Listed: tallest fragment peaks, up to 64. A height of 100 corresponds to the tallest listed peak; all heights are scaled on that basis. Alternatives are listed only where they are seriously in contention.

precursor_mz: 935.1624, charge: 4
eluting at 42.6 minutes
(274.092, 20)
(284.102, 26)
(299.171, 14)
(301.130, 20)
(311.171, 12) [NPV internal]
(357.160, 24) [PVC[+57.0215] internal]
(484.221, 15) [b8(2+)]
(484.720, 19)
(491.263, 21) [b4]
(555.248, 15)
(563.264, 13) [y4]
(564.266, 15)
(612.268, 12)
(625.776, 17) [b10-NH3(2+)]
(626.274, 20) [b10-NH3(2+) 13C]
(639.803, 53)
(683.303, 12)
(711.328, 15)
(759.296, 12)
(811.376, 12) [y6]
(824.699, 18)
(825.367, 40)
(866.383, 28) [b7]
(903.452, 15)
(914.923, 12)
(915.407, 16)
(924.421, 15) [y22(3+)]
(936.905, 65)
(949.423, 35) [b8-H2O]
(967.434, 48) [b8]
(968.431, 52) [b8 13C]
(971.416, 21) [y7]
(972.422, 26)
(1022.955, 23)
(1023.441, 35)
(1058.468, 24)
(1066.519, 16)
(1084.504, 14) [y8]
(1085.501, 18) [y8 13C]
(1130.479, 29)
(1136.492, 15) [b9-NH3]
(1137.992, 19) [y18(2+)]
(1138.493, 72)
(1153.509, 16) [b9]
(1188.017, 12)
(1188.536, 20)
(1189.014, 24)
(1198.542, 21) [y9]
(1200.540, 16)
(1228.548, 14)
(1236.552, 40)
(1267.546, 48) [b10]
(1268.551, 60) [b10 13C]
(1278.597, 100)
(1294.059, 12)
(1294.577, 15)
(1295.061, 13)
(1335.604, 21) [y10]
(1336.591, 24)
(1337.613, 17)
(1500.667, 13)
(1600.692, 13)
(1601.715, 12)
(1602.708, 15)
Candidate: [+26.0157]-DVLHC[+57.0215]TNTWNPVC[+57.0215]ATDDITYHNIC[+57.0215]TFC[+57.0215]QQK - outside chance
Precursor neutral mass: 3736.620 Da

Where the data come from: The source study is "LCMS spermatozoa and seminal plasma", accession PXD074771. Species: Equus caballus. The sample: material: spermatozoa (semen pellet). Proteolysis was carried out with trypsin. Spectra from Q Exactive HF, fragmentation method HCD.